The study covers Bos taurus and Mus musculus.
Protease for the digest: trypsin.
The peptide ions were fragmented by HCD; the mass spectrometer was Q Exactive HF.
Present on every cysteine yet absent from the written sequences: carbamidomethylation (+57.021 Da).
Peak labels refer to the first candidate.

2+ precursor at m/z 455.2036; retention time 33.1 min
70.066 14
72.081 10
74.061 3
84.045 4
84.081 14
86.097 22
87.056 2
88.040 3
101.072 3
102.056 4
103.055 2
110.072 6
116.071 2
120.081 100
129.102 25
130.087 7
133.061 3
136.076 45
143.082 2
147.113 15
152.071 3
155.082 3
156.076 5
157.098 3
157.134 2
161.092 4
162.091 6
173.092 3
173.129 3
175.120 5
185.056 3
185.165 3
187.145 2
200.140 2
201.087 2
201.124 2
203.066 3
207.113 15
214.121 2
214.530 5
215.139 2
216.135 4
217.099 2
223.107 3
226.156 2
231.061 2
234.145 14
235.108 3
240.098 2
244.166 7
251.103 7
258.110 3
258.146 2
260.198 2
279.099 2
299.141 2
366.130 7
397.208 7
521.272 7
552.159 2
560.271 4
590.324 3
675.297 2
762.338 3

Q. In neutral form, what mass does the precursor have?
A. 908.393 Da, which is the difference m/z − 1.00728 multiplied by 2.

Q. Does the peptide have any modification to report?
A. No reportable modification.

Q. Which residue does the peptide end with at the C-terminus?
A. Residue: lysine (K).

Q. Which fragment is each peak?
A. y1 = 147.113, y2 = 234.145, y3 = 397.208, y4 = 560.271, y5 = 675.297, y6 = 762.338, b2 = 235.108, y1-H2O = 129.102, y1-NH3 = 130.087, y2-H2O = 216.135, b2-H2O = 217.099, a2 = 207.113, int SD-H2O = 185.056, int SD = 203.066, int YS-CO = 223.107, int YS = 251.103, int DY = 279.099, int SDY = 366.130, immonium K-NH3 = 84.081, immonium D = 88.040, immonium F = 120.081, immonium Y = 136.076

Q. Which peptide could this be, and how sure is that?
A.
* FSDYYSK (99%)

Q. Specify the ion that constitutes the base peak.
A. m/z 120.081 = immonium F; the immonium ion of phenylalanine.

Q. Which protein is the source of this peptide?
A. Potassium voltage-gated channel subfamily V member 2 (Kcnv2, Q8CFS6, Mus musculus), residues 513 to 519 (shared; other genes: 1).

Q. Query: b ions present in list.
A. b2.